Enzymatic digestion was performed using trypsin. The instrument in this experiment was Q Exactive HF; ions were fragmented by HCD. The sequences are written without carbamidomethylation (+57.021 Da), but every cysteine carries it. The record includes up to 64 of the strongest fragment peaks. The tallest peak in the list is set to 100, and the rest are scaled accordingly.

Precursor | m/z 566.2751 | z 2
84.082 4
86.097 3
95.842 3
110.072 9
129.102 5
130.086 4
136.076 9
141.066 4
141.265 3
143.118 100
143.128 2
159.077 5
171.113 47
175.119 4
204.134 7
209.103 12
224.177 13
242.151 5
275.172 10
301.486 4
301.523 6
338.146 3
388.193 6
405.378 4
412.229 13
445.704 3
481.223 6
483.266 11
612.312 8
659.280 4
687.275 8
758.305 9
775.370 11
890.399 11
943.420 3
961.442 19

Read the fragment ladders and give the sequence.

Charge 2+ and m/z 566.2751 put the neutral mass of the precursor at 1130.536 Da.

The y series goes from the C-terminus, and its starting value is water plus a proton (19.018):
y2 204.134: +185.116 = a gap (could be G + K, in either order)
y3 275.172: +71.038 = A
y4 412.229: +137.057 = H
y5 483.266: +71.037 = A
y6 612.312: +129.046 = E
y7 775.370: +163.058 = Y
y8 890.399: +115.029 = D
y9 961.442: +71.043 = A
Going from the last y ion to the whole peptide (MH+): 170.10 = a gap (could be A + V, or G + L/I, in either order)

b ions read from the N-terminal end; the starting point is a proton (1.007):
b2 171.113: +170.106 = a gap (could be A + V, or G + L/I, in either order)
b3 242.151: +71.038 = A

Sequence with mass gaps: <gap 170.106>ADYEAHA<gap 185.116>.

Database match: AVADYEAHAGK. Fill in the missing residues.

170.106 Da is AV, whose residues add up to 170.106.
185.116 Da is GK, whose residues add up to 185.116.
The whole peptide comes to 1130.536 Da, against 1130.536 measured.

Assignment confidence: 0.99
Identified fragments: immonium K-NH3 (84.082); immonium H (110.072); y1-H2O (129.102); y1-NH3 (130.086); immonium Y (136.076); a2 (143.118); b2 (171.113); y2 (204.134); internal AH (209.103); b3 (242.151); y3 (275.172); internal EAH (338.146); y7++ (388.193); y4 (412.229); y8++ (445.704); y9++ (481.223); y5 (483.266); y6 (612.312); y7 (775.370); y8 (890.399); y9-H2O (943.420); y9 (961.442)